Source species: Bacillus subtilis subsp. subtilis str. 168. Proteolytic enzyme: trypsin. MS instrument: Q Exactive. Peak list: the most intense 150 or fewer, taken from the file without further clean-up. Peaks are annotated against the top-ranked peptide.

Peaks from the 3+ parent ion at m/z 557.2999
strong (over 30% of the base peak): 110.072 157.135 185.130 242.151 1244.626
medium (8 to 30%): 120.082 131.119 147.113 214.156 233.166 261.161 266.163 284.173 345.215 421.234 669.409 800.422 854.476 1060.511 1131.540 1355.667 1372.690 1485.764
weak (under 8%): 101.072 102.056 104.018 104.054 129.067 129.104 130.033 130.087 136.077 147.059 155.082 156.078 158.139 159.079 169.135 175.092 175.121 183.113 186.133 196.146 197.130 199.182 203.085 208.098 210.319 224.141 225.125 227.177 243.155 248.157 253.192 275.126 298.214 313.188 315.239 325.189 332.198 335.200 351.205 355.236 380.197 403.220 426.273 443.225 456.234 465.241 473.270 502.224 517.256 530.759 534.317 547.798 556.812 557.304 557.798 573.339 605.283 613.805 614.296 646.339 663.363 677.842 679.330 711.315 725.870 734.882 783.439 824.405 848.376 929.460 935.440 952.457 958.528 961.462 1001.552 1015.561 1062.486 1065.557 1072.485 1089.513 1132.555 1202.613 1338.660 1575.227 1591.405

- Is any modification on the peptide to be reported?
  The answer is no.

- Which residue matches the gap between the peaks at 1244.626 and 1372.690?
  The distance between the peaks is 128.064, which fits the residue mass of glutamine (Q), 128.059.

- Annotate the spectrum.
  157.135 is a2; 185.130 is b2; 242.151 is internal-LQ; 1244.626 is y10; 110.072 is Imm-H; 1131.540 is y9; 1355.667 is y11-NH3; 1485.764 is y12; 284.173 is y2; 800.422 is y6; 266.163 is y2-H2O; 421.234 is y3; 1060.511 is y8; 147.113 is y1; 214.156 is internal-LQ-CO; 1372.690 is y11; 355.236 is internal-LLQ; 158.139 is a2 iso1; 129.104 is y1-H2O; 929.460 is y7; 613.805 is y10-H2O^2+; 614.296 is y10-NH3^2+; 313.188 is internal-QLA; 534.317 is y4; 298.214 is b3; 663.363 is y5; 199.182 is internal-LL-CO; 456.234 is y7-H2O^2+; 677.842 is y11-H2O^2+; 530.759 is y8^2+; 275.126 is internal-HH; 130.087 is y1-NH3; 186.133 is b2 iso1; 101.072 is Imm-Q; 426.273 is b4; 557.304 is p^3+; 243.155 is internal-LQ iso1; 104.054 is Imm-M; 517.256 is internal-HEIH; 227.177 is internal-LL; 403.220 is y3-H2O; 465.241 is y7^2+; 734.882 is y12-NH3^2+; 380.197 is internal-HEI; 175.092 is internal-AM-CO; 102.056 is Imm-E; 646.339 is y5-NH3; 203.085 is internal-AM

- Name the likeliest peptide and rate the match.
  ALLQLAMEHEIHHK (0.99)

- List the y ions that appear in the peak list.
  y1, y2, y3, y4, y5, y6, y7, y8, y9, y10, y11 and y12.

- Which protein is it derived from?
  Uncharacterized protein YjoA (yjoA, O34334), residues 119 to 132.

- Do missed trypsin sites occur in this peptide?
  The peptide contains none.